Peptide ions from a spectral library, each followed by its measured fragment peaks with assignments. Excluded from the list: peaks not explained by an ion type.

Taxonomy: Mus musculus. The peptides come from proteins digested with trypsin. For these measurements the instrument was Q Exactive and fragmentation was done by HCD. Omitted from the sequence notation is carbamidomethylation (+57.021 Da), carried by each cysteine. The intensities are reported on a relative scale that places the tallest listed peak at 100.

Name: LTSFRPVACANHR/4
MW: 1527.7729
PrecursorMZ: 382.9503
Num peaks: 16
110.072 22 imm. H
120.081 100 imm. F
133.043 18 imm. C(cam)
175.119 43 y1
187.143 20 a2
197.128 22 b2-18
215.138 18 b2
312.177 10 y2
329.148 10 y5^2
426.220 23 y3
438.888 14 y11^3
497.257 30 y4
587.329 13 b5-18
614.310 38 y10^2
657.290 27 y5
657.829 29 y11^2
Conf.: 0.99

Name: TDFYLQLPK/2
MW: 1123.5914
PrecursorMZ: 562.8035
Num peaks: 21
84.045 11 imm. Q-17
84.081 22 imm. K-17
86.097 100 imm. L/I
88.040 5 imm. D
101.071 13 imm. Q
120.081 72 imm. F
129.102 19 y1-18
130.086 10 y1-17
136.076 23 imm. Y
147.113 18 y1
189.086 24 a2
199.072 5 b2-18
211.144 5 int(LP)
217.082 33 b2
226.155 5 y2-18
242.150 7 int(LQ)
244.165 30 y2
364.146 6 b3
405.213 5 int(YLQ)
598.392 15 y5
761.454 10 y6
Conf.: 0.99

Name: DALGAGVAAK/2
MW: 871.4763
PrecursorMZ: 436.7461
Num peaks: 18
72.081 31 imm. V
84.081 35 imm. K-17
86.097 100 imm. L/I
88.040 4 a1
101.108 4 imm. K
129.102 38 y1-18
130.086 12 y1-17
147.113 19 y1
159.077 16 a2
187.071 17 b2
201.123 9 y2-17
218.149 3 y2
228.134 3 int(AGV)
289.187 4 y3
445.275 3 y5
516.312 3 y6
573.334 14 y7
686.419 3 y8
Conf.: 0.99

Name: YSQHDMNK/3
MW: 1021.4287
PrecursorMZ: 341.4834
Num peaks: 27
74.061 2 y1^2
84.045 3 imm. Q-17
84.081 28 imm. K-17
87.056 5 imm. N
88.040 3 imm. D
101.071 6 imm. Q
104.053 2 imm. M
110.072 16 imm. H
129.102 28 y1-18
130.086 8 y1-17
136.076 100 imm. Y
147.113 12 y1
216.098 6 int(SQ)
223.108 5 a2
244.129 3 y2-17
251.102 1 b2
253.094 6 int(HD)
261.156 3 y2
322.645 7 y5^2
377.669 3 y6-18^2
378.160 5 y6-17^2
384.133 2 int(HDM)
392.196 4 y3
430.188 6 y7^2
468.183 5 int(SQHD)
507.224 3 y4
644.281 6 y5
Conf.: 0.99